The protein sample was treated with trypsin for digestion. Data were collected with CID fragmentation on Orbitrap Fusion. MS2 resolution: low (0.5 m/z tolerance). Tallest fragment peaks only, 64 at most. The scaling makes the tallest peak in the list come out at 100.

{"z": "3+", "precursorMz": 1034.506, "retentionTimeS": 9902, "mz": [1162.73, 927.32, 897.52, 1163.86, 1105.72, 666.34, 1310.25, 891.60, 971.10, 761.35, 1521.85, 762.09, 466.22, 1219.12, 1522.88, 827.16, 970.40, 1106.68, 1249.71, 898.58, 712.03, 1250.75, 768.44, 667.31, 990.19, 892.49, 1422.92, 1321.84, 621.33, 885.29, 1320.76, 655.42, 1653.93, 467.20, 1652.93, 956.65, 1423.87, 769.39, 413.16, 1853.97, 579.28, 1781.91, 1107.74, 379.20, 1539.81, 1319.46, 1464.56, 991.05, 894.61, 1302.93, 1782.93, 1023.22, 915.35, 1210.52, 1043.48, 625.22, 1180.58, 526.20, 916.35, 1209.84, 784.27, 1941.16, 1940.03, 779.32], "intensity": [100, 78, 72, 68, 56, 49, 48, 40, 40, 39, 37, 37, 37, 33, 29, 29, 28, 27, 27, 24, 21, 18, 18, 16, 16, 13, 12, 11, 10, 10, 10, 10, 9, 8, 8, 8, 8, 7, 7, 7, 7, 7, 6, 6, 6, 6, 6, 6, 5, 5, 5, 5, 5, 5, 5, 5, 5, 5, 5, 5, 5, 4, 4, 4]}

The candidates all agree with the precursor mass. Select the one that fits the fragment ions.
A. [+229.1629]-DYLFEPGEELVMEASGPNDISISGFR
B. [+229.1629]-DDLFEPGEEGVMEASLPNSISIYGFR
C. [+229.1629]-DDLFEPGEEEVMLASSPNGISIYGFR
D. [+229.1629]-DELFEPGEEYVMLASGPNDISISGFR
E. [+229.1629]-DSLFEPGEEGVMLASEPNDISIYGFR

A, which is [+229.1629]-DYLFEPGEELVMEASGPNDISISGFR. Matched b and y ions: 20 for A, 4 for B, 4 for C, 14 for D and 4 for E.

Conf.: confident
Matched peaks:
379.20: y3
466.22: y4
579.28: y5
666.34: y6
779.32: y7
894.61: y8
1105.72: y10
1162.73: y11
1249.71: y12
1320.76: y13
621.33: b3
768.44: b4
897.52: b5
1180.58: b8
655.42: b9(2+)
1422.92: b10
712.03: b10(2+)
1521.85: b11
1652.93: b12
827.16: b12(2+)
1781.91: b13
891.60: b13(2+)
927.32: b14(2+)
1940.03: b15
970.40: b15(2+)
1464.56: b25(2+)
990.19: b16-H2O(2+)
1209.84: b20-H2O(2+)
467.20: y4 M+1
667.31: y6 M+1
769.39: b4 M+1
898.58: b5 M+1
1106.68: y10 M+1
1163.86: y11 M+1
1250.75: y12 M+1
1423.87: b10 M+1
1522.88: b11 M+1
1653.93: b12 M+1
1782.93: b13 M+1
1941.16: b15 M+1